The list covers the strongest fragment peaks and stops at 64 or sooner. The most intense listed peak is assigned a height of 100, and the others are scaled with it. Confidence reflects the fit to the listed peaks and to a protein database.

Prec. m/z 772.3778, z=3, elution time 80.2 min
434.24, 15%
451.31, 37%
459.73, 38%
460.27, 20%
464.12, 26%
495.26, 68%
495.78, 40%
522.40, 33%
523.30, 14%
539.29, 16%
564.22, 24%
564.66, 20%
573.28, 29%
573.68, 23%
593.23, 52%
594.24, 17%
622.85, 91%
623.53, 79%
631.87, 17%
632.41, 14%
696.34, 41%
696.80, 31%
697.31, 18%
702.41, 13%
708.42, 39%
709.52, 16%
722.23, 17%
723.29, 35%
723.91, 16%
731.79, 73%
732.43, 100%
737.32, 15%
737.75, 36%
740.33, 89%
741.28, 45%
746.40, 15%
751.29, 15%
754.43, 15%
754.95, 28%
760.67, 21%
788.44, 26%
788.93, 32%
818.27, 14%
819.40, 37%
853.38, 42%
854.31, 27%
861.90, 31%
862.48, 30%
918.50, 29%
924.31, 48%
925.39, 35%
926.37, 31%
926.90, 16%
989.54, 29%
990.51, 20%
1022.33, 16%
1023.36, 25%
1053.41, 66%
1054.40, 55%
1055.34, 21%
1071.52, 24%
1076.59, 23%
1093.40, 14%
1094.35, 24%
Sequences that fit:
1. [+304.2071]-ELGSQVASSVEALM[+15.9949]EC[+57.0215]ER: high, 99%
Formula: C88[13C]7H160N24[15N]2O36S2
Calculated monoisotopic mass: 2314.1106 Da
Share of listed intensity explained: 48%
Backbone bonds with an ion: 11 of 17
Taxon: Streptomyces formicae
Residues the ladder does not order: L2-Q5, S9-V10, C16-R18
Labelled peaks: {"y3": 464.12, "y4": 593.23, "y5": 740.33, "y6": 853.38, "y7": 924.31, "y8": 1053.41, "b1": 434.24, "b5": 819.40, "b6": 918.50, "b7": 989.54, "b8": 1076.59, "b10++": 631.87, "b11++": 696.34, "b12++": 731.79, "b13++": 788.93, "b14++": 861.90, "y5-H2O": 722.23, "b9-H2O++": 573.28, "b10-H2O++": 622.85, "y4 isotope": 594.24, "y5 isotope": 741.28, "y6 isotope": 854.31, "y7 isotope": 925.39, "b7 isotope": 990.51, "y8 isotope": 1054.40}

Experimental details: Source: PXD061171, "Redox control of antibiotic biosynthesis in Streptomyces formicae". Species sampled: Streptomyces formicae. Sample details: material: whole-cell biomass; medium: SFM agar; time: 5 days growth. The protein sample was treated with trypsin for digestion. Mass spectrometer Orbitrap Eclipse, fragmentation CID. Fragment masses are of low resolution, good to about 0.5 m/z.